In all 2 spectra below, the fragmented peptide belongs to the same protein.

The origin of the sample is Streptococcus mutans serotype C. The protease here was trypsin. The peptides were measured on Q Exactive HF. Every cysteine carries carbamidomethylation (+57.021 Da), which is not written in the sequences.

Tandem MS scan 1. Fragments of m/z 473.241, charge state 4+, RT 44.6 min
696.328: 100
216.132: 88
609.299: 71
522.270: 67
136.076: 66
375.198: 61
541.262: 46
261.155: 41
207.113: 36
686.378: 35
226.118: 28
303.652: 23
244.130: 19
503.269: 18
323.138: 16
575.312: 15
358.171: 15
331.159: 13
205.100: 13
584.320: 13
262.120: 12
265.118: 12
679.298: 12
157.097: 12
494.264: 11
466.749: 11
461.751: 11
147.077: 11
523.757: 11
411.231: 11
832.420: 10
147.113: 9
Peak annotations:
| m/z | ion |
|---|---|
| 136.076 | immonium Y |
| 147.113 | y1 |
| 216.132 | b2 |
| 244.130 | y2-NH3 |
| 261.155 | y2 |
| 262.120 | internal FN |
| 265.118 | internal YT |
| 331.159 | b3 |
| 358.171 | y3-NH3 |
| 375.198 | y3 |
| 466.749 | b8-H2O^2 |
| 522.270 | y4 |
| 541.262 | b9^2 |
| 609.299 | y5 |
| 679.298 | y6-NH3 |
| 686.378 | b6 |
| 696.328 | y6 |
| 832.420 | b7-NH3 |
Call: KSDLNKYTMISSFNNK
P(correct): 99%

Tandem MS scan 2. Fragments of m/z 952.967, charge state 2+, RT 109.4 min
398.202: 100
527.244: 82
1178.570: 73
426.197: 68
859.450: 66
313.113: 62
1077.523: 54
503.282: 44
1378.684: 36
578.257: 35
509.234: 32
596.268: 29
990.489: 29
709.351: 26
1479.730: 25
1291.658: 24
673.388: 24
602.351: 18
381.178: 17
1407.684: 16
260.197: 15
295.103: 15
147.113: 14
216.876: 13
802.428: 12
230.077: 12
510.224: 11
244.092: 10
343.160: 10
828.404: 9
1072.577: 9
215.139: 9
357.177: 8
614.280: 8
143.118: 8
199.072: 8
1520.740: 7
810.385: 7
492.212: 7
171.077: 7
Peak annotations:
| m/z | ion |
|---|---|
| 147.113 | y1 |
| 171.077 | a2 |
| 199.072 | b2 |
| 215.139 | internal IT |
| 244.092 | internal NE |
| 260.197 | y2 |
| 295.103 | b3-H2O |
| 313.113 | b3 |
| 343.160 | internal VNE |
| 357.177 | internal NEL |
| 398.202 | a4 |
| 426.197 | b4 |
| 503.282 | y4 |
| 509.234 | b5-H2O |
| 510.224 | b5-NH3 |
| 527.244 | b5 |
| 596.268 | b6-H2O |
| 602.351 | y5 |
| 614.280 | b6 |
| 673.388 | y6 |
| 709.351 | b7-H2O |
| 802.428 | y7 |
| 828.404 | b8 |
| 859.450 | y8 |
| 990.489 | y9 |
| 1077.523 | y10 |
| 1178.570 | y11 |
| 1291.658 | y12 |
| 1378.684 | y13 |
| 1479.730 | y14 |
Call: [Gln->pyro-Glu]-QSNITSLTSMGEAVNELK
P(correct): 99%

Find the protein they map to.
Transporter substrate-binding domain-containing protein (IGS65_004040, A0AAX1K640).

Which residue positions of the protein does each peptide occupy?
KSDLNKYTMISSFNNK (135-150), QSNITSLTSMGEAVNELK (171-188).

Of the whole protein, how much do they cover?
Sequence coverage: 34/271 residues, 13%.